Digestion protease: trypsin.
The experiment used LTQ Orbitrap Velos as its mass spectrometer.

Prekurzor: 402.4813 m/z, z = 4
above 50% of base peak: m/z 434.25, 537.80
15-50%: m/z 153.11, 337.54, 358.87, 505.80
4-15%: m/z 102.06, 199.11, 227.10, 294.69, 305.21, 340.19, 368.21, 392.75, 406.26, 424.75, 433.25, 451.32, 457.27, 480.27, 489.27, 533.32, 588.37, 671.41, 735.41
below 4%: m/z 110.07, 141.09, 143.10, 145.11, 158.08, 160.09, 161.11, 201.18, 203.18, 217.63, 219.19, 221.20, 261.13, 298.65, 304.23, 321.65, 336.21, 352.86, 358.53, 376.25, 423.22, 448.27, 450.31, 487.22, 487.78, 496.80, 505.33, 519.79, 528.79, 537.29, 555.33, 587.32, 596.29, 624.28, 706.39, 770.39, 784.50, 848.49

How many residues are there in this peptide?
It contains 8 residues.

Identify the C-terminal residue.
Residue: lysine (K).

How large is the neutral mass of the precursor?
First m/z − 1.00728, then × 4: 1605.896 Da.

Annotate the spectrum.
102.06 imm E | 110.07 imm H | 199.11 internal PE-CO | 227.10 internal PE | 261.13 internal IM[Oxidation] | 294.69 y2++ | 305.21 tag ion | 336.21 y3-CH4SO++ | 340.19 internal PEI | 358.87 y6+++ | 368.21 y3++ | 392.75 y4-CH4SO++ | 406.26 a1 | 424.75 y4++ | 434.25 b1 | 451.32 y1 | 457.27 y5-CH4SO++ | 480.27 y5-H2O++ | 487.22 internal PEIM[Oxidation] | 489.27 y5++ | 505.80 y6-CH4SO++ | 528.79 y6-H2O++ | 533.32 b2 | 537.80 y6++ | 555.33 y7-CH4SO++ | 587.32 y7++ | 588.37 y2 | 624.28 internal PEIM[Oxidation]H | 671.41 y3-CH4SO | 735.41 y3 | 784.50 y4-CH4SO | 848.49 y4

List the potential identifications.
[iTRAQ8plex]-EVPEIM[Oxidation]HK[iTRAQ8plex]
Probability correct: 0.99
Not ruled out: nothing close

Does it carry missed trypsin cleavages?
Count: 0.

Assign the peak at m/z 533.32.
You are looking at b2 at m/z 533.32, which corresponds to the first 2 residues (EV), charge 1+.